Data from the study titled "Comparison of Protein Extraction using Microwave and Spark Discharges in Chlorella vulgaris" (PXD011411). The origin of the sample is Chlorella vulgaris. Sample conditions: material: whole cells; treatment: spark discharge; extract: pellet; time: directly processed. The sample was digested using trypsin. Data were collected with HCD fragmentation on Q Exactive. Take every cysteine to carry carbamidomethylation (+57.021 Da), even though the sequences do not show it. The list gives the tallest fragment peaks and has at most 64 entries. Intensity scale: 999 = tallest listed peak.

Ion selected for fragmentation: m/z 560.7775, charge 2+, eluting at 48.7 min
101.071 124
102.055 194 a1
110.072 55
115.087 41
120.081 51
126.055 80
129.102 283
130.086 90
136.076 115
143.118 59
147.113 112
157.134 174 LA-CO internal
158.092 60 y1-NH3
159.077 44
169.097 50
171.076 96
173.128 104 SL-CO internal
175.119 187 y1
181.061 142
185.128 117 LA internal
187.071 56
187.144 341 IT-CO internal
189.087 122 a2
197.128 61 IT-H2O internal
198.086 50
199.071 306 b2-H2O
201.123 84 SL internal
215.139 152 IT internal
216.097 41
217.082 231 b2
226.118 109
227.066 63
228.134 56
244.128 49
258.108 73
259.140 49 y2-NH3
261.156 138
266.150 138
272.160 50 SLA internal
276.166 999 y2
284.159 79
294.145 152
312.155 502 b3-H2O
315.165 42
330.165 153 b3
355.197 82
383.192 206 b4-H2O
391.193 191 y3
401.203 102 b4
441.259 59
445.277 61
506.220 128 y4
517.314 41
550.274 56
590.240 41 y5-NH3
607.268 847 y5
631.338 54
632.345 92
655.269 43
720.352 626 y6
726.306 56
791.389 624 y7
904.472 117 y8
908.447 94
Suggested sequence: ESLAITDDTR
Probability: 99%
Elemental formula: C45H77N13O20
Monoisotopic mass: 1119.5408 Da
Precursor mass error: -0.3 ppm
Bonds covered: 8 of 9
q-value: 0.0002
Species: Chlorella vulgaris